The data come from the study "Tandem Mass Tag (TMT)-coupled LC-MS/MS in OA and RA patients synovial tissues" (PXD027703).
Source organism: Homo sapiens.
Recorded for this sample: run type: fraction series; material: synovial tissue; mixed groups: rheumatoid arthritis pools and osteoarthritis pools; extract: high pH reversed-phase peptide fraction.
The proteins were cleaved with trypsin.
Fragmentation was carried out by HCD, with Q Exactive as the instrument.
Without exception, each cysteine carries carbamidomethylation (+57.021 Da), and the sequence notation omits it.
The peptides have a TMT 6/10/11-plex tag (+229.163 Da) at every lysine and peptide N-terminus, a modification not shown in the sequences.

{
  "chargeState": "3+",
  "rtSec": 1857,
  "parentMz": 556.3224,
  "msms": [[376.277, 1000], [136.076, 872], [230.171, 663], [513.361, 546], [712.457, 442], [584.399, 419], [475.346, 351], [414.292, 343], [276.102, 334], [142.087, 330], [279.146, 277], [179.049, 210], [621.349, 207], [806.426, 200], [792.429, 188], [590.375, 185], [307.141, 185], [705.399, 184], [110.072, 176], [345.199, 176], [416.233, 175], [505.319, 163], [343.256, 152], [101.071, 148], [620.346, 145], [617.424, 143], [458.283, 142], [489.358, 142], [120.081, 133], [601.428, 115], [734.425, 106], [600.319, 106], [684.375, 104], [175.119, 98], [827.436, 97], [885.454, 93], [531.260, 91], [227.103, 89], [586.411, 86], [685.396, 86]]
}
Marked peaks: y1 +K = 376.277; y2 +V = 475.346; y3 +D = 590.375; y4 +D = 705.399; y5 +S = 792.429; b1 +I = 343.256; b2 +A = 414.292; b3 +V = 513.361; b4 +A = 584.399; b5 +Q = 712.457; Q immonium = 101.071; Y immonium = 136.076; intact tag = 230.171
Match: IAVAQYSDDVK
Confidence in the match: very strong, 99%
Could also be: n/a
PTMs: only the fixed ones
Chemical formula: C69[13C]8H125N15[15N]2O23
Calculated monoisotopic mass: 1665.9343 Da
Precursor mass error: +6.6 ppm
Share of listed intensity explained: 57%
Cleavages seen: 10 of 10
Protein match: Collagen alpha-3(VI) chain (COL6A3, P12111)
Location: 875-885
Organism: Homo sapiens
Observed mass: 1665.945 Da
Residues whose order the peaks leave open: none